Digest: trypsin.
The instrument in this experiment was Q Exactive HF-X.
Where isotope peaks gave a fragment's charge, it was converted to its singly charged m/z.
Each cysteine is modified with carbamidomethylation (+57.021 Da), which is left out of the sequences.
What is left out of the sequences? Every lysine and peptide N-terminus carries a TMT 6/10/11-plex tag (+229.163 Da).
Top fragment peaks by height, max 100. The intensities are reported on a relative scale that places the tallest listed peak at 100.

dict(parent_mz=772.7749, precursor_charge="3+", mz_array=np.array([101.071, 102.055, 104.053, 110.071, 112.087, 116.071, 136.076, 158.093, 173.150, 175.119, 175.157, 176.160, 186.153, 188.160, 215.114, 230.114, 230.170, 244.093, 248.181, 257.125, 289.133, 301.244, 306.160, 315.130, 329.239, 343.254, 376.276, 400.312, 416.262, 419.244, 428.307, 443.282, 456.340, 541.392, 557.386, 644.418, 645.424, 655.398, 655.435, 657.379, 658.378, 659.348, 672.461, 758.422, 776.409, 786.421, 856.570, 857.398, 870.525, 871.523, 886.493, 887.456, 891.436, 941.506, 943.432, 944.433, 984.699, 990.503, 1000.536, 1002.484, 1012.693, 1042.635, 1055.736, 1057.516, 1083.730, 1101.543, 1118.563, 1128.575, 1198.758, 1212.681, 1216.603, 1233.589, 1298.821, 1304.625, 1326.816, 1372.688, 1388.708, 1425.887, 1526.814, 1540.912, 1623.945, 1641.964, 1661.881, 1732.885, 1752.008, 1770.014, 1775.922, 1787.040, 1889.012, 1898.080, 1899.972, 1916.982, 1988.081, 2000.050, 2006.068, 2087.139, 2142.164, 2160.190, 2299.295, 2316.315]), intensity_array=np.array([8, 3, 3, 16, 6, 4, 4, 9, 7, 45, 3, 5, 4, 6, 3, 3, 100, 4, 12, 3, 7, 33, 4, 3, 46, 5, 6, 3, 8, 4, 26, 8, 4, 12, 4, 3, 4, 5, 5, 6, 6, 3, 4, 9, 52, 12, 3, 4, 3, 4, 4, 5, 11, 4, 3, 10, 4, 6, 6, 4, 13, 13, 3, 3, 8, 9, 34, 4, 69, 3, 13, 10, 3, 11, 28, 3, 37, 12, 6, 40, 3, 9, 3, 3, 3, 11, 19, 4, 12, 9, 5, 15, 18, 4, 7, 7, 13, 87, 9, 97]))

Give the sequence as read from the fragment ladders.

Precursor record: m/z 772.7749 | charge 3+ | neutral mass 2315.303 Da.

Start at 19.018 (water plus a proton) and follow the y series from the C-terminus:
y1 175.119: +156.101 = R
y2 306.160: +131.041 = M
y3 419.244: +113.084 = L/I
y? 776.409: +357.165 = an open gap
y? 891.436: +115.027 = D
y? 990.503: +99.067 = V
y? 1118.563: +128.060 = Q
y? 1233.589: +115.026 = D
y? 1304.625: +71.036 = A
y? 1661.881: +357.256 = K(+229.16)
y? 1775.922: +114.041 = N
y? 1889.012: +113.090 = L/I
y? 1988.081: +99.069 = V
From: last y ion; to: whole peptide (MH+); difference: 328.23 = V with the terminal +229.16

The b series is read from the N-terminus and starts from a proton (1.007):
b1 329.239: +328.232 = V with the terminal +229.16
b2 428.307: +99.068 = V
b3 541.392: +113.085 = L/I
b4 655.435: +114.043 = N
b5 1012.693: +357.258 = K(+229.16)
b6 1083.730: +71.037 = A
b7 1198.758: +115.028 = D
b8 1326.816: +128.058 = Q
b9 1425.887: +99.071 = V
b10 1540.912: +115.025 = D
b11 1641.964: +101.052 = T
b12 1770.014: +128.050 = Q
b13 1898.080: +128.066 = Q
From the last b ion up to MH+ less water: 400.22 = an open gap

Answer: the peptide is VVLNKADQVDTQQLMR, with calculated mass 2315.304 Da. These steps cannot tell L from I.

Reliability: confident
What each peak is: 175.119: y1 | 306.160: y2 | 419.244: y3 | 776.409: y6 | 891.436: y7 | 990.503: y8 | 1118.563: y9 | 1233.589: y10 | 1304.625: y11 | 1661.881: y12 | 1775.922: y13 | 1889.012: y14 | 1988.081: y15 | 329.239: b1 | 428.307: b2 | 541.392: b3 | 655.435: b4 | 1012.693: b5 | 1083.730: b6 | 1198.758: b7 | 1326.816: b8 | 1425.887: b9 | 1540.912: b10 | 1641.964: b11 | 1770.014: b12 | 1898.080: b13 | 158.093: y1-NH3 | 289.133: y2-NH3 | 1101.543: y9-NH3 | 655.398: b8-NH3²⁺ | 1623.945: b11-H2O | 1752.008: b12-H2O | 301.244: a1 | 400.312: a2 | 984.699: a5 | 1055.736: a6 | 1298.821: a8 | 2316.315: precursor | 230.114: int(TQ) | 244.093: int(DQ) | 257.125: int(QQ) | 315.130: int(ADQ) | 101.071: imm. Q | 104.053: imm. M | 112.087: imm. R-NH3 | 230.170: cleaved tag